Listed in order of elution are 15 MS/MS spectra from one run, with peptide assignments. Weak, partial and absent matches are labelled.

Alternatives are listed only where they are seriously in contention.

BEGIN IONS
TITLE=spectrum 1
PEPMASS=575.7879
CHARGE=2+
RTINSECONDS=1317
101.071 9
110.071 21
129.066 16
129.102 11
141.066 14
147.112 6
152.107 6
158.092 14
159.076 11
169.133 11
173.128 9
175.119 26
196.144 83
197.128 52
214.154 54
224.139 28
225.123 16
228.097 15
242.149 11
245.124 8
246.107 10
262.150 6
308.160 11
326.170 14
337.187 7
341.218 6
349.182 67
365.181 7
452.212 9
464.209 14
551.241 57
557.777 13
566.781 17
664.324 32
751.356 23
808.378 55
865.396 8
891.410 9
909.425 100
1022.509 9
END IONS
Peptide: unknown

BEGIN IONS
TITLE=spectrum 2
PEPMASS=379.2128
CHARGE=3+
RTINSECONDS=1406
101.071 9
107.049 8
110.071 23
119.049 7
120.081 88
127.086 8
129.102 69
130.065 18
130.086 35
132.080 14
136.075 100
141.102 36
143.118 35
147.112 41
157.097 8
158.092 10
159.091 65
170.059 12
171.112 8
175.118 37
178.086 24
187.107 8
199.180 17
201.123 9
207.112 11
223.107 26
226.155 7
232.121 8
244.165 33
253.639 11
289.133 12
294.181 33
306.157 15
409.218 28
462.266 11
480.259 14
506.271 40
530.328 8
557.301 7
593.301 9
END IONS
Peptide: KK[Carbamidomethyl]GADVWFK
Est. probability: 25%
Could also be: KKGAD[Carbamidomethyl]VWFK (prob. 15%); [Carbamidomethyl]-KKGADVWFK (prob. 15%); K[Carbamidomethyl]KGADVWFK (prob. 15%)
Positional isomers that this scan does not fully resolve.
Annotation under the best match:
- Imm-F, 120.081
- y1-H2O, 129.102
- Imm-W, 159.091
- y1, 147.112
- y1-NH3, 130.086
- y2, 294.181
- y3, 480.259
- y3-NH3^2, 232.121
- b5, 557.301

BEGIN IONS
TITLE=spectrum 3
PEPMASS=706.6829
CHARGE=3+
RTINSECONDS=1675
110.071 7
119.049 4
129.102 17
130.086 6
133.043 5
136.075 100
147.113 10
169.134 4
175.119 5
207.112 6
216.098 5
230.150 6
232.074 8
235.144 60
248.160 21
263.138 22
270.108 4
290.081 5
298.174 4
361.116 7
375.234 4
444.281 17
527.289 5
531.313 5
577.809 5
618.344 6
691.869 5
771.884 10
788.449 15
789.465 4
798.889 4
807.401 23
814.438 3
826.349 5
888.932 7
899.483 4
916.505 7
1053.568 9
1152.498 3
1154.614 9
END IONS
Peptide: AC[Carbamidomethyl]EVTHQGLSSPVTKSFNR
Est. probability: 75%
Could also be: none found
Annotation:
- b2, 232.074
- Imm-H, 110.071
- b3, 361.116
- y11^2, 618.344
- b7, 826.349
- Imm-C(cam), 133.043
- y1, 175.119
- b11-H2O, 1152.498

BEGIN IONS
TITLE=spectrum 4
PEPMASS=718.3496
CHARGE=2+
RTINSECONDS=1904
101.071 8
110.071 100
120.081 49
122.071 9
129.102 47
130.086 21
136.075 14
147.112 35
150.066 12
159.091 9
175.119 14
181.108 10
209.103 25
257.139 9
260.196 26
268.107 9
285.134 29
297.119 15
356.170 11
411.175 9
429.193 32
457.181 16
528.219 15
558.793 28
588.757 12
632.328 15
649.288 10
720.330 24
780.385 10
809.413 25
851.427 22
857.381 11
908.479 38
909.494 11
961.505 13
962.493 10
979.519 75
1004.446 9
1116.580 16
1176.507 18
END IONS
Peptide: GN[Deamidated]FHAVYRDDLK
Est. probability: 98%
Could also be: none found
Molecular formula: C64H94N18O20
Precursor mass error: -3.2 ppm
Share of listed intensity explained: 75%
Annotation:
- Imm-H, 110.071
- y8, 979.519
- Imm-F, 120.081
- y1-H2O, 129.102
- y7, 908.479
- y1, 147.112
- FH internal, 285.134
- y9^2, 558.793
- y2, 260.196
- y6, 809.413
- HA internal, 209.103
- y1-NH3, 130.086
- b10, 1176.507
- y9, 1116.580
- b4, 457.181
- b5, 528.219
- y10^2, 632.328
- Imm-Y, 136.075
- y8-H2O, 961.505
- b10^2, 588.757
- FHA internal, 356.170
- y8-NH3, 962.493
- HA-CO internal, 181.108
- FH-CO internal, 257.139

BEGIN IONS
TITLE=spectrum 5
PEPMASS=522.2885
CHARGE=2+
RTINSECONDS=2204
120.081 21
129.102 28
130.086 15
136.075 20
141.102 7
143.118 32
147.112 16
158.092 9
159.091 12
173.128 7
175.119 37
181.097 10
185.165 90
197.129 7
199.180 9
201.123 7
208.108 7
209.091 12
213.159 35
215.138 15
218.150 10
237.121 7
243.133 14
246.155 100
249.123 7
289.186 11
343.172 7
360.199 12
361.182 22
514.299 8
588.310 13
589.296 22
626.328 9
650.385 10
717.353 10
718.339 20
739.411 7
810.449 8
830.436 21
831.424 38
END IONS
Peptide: VILEIDN[Deamidated]AR
Est. probability: 98%
Could also be: none found
Molecular formula: C45H78N12O16
Precursor mass error: -3.3 ppm
Share of listed intensity explained: 54%
Annotation:
- y2, 246.155
- a2, 185.165
- y7, 831.424
- y1, 175.119
- b2, 213.159
- y5, 589.296
- y3, 361.182
- y6, 718.339
- LE-CO internal, 215.138
- LE internal, 243.133
- y1-NH3, 158.092
- y3-H2O, 343.172

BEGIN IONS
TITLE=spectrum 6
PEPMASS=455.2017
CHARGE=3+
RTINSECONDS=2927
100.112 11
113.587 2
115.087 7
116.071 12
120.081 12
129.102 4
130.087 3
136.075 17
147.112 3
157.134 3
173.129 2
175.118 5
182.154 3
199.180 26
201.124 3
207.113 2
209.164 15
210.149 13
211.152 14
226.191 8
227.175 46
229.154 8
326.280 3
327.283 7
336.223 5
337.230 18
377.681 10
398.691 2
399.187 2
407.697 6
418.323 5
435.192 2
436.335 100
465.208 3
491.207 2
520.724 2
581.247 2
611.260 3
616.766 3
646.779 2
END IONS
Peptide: AAYEDFNVQLR + a calcium ion in place of two protons (+37.947 Da) (site open)
Est. probability: 25%
Could also be: none found
Annotation:
- Imm-Y, 136.075
- Imm-F, 120.081
- a2, 115.087
- y1, 175.118
- y7^2, 465.208
- y9^2, 611.260
- b4, 435.192
- y10^2, 646.779
- y8-H2O^2, 520.724

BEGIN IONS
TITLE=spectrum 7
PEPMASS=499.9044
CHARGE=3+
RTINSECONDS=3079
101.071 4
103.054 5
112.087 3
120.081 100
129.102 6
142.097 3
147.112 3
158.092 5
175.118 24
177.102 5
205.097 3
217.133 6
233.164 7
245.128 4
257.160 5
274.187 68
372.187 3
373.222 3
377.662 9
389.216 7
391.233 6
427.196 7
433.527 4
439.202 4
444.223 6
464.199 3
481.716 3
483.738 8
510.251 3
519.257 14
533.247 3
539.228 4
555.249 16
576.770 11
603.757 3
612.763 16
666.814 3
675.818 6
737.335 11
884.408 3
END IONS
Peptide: FGQGSGPIVLDDVR with a calcium ion in place of two protons (+37.947 Da) (unlocalised)
Est. probability: 40%
Could also be: none found
Annotation:
- Imm-F, 120.081
- y2, 274.187
- y1, 175.118
- y3, 389.216
- y13^2, 675.818
- y2-NH3, 257.160
- y1-NH3, 158.092
- a2, 177.102
- Imm-Q, 101.071
- y13-H2O^2, 666.814
- Imm-R-NH3, 112.087
- b2, 205.097
- y3-NH3, 372.187

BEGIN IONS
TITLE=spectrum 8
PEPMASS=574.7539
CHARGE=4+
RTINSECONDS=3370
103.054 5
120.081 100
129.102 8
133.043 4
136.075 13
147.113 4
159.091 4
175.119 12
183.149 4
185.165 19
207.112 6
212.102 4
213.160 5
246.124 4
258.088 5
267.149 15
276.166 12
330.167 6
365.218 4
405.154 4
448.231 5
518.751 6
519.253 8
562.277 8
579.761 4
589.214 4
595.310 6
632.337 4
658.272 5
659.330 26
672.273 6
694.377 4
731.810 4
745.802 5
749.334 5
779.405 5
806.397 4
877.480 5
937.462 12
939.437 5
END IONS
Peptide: FFSASC[Carbamidomethyl]VPGADKGQFPNLC[Carbamidomethyl]R plus a calcium ion in place of two protons (+37.947 Da), site not determined
Est. probability: 40%
Could also be: none found
Annotation:
- Imm-F, 120.081
- y5, 659.330
- a2, 267.149
- y1, 175.119
- y4, 562.277
- y5^2, 330.167
- y13^2, 749.334
- y3, 448.231
- b14^2, 745.802
- y6, 806.397
- Imm-C(cam), 133.043
- PN internal, 212.102

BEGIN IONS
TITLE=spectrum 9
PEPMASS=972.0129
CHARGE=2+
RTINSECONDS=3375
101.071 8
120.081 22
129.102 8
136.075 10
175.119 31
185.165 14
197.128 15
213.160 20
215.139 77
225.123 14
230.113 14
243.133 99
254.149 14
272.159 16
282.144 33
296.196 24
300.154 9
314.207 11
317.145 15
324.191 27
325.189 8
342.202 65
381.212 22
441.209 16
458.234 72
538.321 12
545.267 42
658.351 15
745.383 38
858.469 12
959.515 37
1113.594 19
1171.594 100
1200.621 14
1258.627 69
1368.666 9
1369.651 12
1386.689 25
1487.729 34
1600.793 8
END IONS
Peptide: LSLLEQDVIVNEDGRNK selected as M+1
Est. probability: 60%
Could also be: none found
Annotation:
- y11, 1258.627
- y12, 1386.689
- b3-H2O, 296.196
- y12-NH3, 1369.651
- b5-H2O, 538.321
- b3, 314.207
- y12-H2O, 1368.666
- Imm-Q, 101.071
- y1-H2O, 129.102

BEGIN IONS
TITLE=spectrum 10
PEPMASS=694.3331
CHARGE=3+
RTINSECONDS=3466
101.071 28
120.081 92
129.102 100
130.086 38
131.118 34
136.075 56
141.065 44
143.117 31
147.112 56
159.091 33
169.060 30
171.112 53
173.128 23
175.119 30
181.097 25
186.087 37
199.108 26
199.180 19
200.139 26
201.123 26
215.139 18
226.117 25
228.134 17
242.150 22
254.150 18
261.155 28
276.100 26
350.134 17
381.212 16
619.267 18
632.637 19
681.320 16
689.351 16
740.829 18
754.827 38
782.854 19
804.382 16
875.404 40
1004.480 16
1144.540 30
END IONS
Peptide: ANPTVTLFPPSSEELQANK and a calcium ion in place of two protons (+37.947 Da), position not fixed by the fragments
Est. probability: 40%
Could also be: none found
Annotation:
- y1-H2O, 129.102
- Imm-F, 120.081
- y1, 147.112
- y1-NH3, 130.086
- b2, 186.087
- b2-NH3, 169.060
- y2, 261.155
- Imm-Q, 101.071
- y17^3, 632.637
- y13-NH3^2, 740.829
- y11^2, 619.267

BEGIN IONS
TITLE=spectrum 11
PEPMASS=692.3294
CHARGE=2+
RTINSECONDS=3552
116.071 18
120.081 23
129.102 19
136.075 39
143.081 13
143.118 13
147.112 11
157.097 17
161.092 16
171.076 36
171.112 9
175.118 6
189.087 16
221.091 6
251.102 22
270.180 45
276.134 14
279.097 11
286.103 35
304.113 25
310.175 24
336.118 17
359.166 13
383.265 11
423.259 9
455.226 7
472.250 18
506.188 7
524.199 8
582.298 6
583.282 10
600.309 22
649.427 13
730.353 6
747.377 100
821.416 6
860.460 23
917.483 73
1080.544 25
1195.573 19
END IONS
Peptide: STDYGIFQIN[Ammonia-loss]SR
Est. probability: 75%
Could also be: none found
Annotation:
- y6, 747.377
- y8, 917.483
- Imm-Y, 136.075
- b2-H2O, 171.076
- b3-H2O, 286.103
- b3, 304.113
- y9, 1080.544
- y7, 860.460
- Imm-F, 120.081
- DY-CO internal, 251.102
- y5, 600.309
- y10, 1195.573
- y4, 472.250
- DYG internal, 336.118
- b2, 189.087
- a2, 161.092
- FQ internal, 276.134
- GI-CO internal, 143.118
- y3, 359.166
- DY internal, 279.097
- y5-NH3, 583.282
- GI internal, 171.112
- b5, 524.199
- y4-NH3, 455.226
- b5-H2O, 506.188
- y5-H2O, 582.298
- y6-NH3, 730.353
- y1, 175.118
- YG internal, 221.091

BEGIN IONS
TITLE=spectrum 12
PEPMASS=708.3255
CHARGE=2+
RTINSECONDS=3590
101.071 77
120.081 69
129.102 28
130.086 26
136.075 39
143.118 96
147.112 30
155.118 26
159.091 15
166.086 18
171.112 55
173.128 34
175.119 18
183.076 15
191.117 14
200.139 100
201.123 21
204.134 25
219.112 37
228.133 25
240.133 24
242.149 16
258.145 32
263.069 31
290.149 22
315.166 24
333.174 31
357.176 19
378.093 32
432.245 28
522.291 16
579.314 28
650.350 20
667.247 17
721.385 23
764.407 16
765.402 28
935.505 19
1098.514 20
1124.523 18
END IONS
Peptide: not identified

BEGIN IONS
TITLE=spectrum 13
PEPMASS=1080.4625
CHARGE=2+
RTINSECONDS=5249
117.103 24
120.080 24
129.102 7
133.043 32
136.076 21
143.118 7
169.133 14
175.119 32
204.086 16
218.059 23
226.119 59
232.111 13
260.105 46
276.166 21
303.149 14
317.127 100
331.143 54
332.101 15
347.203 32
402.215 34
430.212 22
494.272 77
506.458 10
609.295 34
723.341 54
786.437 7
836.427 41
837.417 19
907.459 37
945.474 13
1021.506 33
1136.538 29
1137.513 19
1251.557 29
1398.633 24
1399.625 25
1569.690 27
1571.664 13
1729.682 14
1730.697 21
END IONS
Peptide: VC[Carbamidomethyl]GLC[Carbamidomethyl]GNFDDNAINDFATR selected as M+1
Est. probability: 85%
Could also be: VC[Carbamidomethyl]GLC[Carbamidomethyl]GN[Deamidated]FDDNAINDFATR (prob. 5%)
A deamidated peptide is hard to tell from a heavier isotope of the unmodified one.
Molecular formula: C89H135N27O32S2
Share of listed intensity explained: 75%
Annotation under the best match:
- b3, 317.127
- y4, 494.272
- C[Carbamidomethyl]GL internal, 331.143
- y6, 723.341
- b2, 260.105
- y7, 836.427
- y8, 907.459
- a4, 402.215
- y5, 609.295
- y9, 1021.506
- Imm-C(cam), 133.043
- y1, 175.119
- y3, 347.203
- y10, 1136.538
- y11, 1251.557
- y14, 1569.690
- y12 isotope, 1399.625
- Imm-F, 120.080
- y12, 1398.633
- C[Carbamidomethyl]G internal, 218.059
- b4, 430.212
- y2, 276.166
- C[Carbamidomethyl]GN internal, 332.101
- a2, 232.111

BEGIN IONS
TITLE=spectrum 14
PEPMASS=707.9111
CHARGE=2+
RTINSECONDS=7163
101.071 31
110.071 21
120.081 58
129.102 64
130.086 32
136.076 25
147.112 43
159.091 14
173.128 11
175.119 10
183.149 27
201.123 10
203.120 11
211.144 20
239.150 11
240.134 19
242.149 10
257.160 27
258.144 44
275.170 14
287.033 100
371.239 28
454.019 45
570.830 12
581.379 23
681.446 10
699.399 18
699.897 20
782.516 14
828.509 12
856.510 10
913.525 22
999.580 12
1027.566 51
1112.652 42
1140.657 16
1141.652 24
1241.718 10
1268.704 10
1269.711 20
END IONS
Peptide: RLTPLQFGNLQK
Est. probability: 99%
Could also be: none found
Molecular formula: C64H107N19O17
Precursor mass error: -1.1 ppm
Share of listed intensity explained: 58%
Termini: one end was not made by the enzyme
Annotation:
- y1-H2O, 129.102
- Imm-F, 120.081
- b9, 1027.566
- y2-NH3, 258.144
- y1, 147.112
- a10, 1112.652
- y1-NH3, 130.086
- Imm-Q, 101.071
- b3, 371.239
- y2-H2O, 257.160
- b5, 581.379
- b8, 913.525
- parent-NH3^2 isotope, 699.897
- parent-NH3^2, 699.399
- b10, 1140.657
- y2, 275.170
- a7, 828.509
- b10^2, 570.830
- b7, 856.510
- b11, 1268.704

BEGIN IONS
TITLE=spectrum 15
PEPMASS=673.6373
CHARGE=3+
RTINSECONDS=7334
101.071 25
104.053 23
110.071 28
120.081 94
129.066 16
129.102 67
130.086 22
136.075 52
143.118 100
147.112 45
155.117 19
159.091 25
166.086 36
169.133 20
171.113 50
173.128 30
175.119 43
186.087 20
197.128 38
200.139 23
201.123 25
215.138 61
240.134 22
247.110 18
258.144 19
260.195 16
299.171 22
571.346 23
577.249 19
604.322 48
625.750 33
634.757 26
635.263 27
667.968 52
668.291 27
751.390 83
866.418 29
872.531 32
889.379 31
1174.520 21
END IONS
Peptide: ELGQVVEC[Carbamidomethyl]SLDFGLVC[Carbamidomethyl]R with a calcium ion in place of two protons (+37.947 Da) (unlocalised)
Est. probability: 40%
Could also be: none found
Annotation:
- Imm-F, 120.081
- y6, 751.390
- a2, 215.138
- parent-NH3^3, 667.968
- y5, 604.322
- y1, 175.119
- y7, 866.418
- Imm-Q, 101.071
- LGQ internal, 299.171

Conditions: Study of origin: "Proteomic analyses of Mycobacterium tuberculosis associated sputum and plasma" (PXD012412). The study's record names Mycobacterium tuberculosis and Homo sapiens. The sample: extract: FASP tryptic digest. Digestion enzyme: trypsin. Peptides were fragmented with HCD and the spectra were recorded on Q Exactive.